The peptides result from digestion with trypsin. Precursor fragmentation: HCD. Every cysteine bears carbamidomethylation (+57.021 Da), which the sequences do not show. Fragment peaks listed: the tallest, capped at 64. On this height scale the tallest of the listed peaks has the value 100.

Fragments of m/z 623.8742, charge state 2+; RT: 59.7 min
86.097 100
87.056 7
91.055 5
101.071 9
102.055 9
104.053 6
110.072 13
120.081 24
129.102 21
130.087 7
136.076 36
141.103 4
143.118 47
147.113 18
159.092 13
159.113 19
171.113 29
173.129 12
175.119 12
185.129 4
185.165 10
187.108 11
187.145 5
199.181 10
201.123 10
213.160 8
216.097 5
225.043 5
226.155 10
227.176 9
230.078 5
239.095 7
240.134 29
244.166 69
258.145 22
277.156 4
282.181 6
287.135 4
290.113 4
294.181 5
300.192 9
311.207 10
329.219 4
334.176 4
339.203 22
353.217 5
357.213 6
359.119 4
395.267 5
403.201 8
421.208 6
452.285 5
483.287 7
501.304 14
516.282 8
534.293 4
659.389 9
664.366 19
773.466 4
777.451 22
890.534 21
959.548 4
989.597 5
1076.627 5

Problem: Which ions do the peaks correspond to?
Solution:
- y1 +K, 147.113
- y2 +P, 244.166
- y5 +GSI, 501.304
- y6 +Y, 664.366
- y7 +L, 777.451
- y8 +L, 890.534
- y9 +V, 989.597
- y10 +S, 1076.627
- b2 +GL, 171.113
- b3 +S, 258.145
- b4 +V, 357.213
- y1-H2O, 129.102
- y1-NH3, 130.087
- y2-H2O, 226.155
- b3-H2O, 240.134
- b4-H2O, 339.203
- b5-H2O, 452.285
- a2, 143.118
- a4, 329.219
- SV-CO internal, 159.113
- LS-CO internal, 173.129
- VL-CO internal, 185.165
- SV internal, 187.108
- LL-CO internal, 199.181
- LS internal, 201.123
- VL internal, 213.160
- LL internal, 227.176
- LY internal, 277.156
- LSV-H2O internal, 282.181
- LSV internal, 300.192
- LYG internal, 334.176
- LYGS internal, 421.208
- imm. L/I, 86.097
- imm. Y, 136.076

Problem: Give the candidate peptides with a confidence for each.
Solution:
#1 GLSVLLYGSIPK - 99%